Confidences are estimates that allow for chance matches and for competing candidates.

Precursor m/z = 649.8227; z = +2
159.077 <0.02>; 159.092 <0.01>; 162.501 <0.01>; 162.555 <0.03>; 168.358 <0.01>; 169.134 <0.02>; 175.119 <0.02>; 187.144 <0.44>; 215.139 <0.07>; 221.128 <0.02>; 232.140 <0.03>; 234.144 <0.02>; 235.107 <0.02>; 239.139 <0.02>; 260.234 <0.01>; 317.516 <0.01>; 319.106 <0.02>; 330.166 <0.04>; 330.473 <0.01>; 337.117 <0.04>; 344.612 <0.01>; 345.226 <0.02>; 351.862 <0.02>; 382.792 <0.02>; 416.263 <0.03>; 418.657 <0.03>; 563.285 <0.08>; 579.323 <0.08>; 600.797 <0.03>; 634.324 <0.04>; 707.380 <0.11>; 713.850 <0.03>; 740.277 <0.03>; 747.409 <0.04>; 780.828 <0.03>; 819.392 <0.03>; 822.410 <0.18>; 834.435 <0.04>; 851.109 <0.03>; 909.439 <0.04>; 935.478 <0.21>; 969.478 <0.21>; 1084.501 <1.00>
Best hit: no peptide assigned

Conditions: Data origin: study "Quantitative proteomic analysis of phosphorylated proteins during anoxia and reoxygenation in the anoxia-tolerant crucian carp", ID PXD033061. Source organism: Carassius carassius. Sample details: material: brain; extract: phosphopeptides (TiO2 enrichment). The digest was prepared with trypsin. Instrument of acquisition: Q Exactive.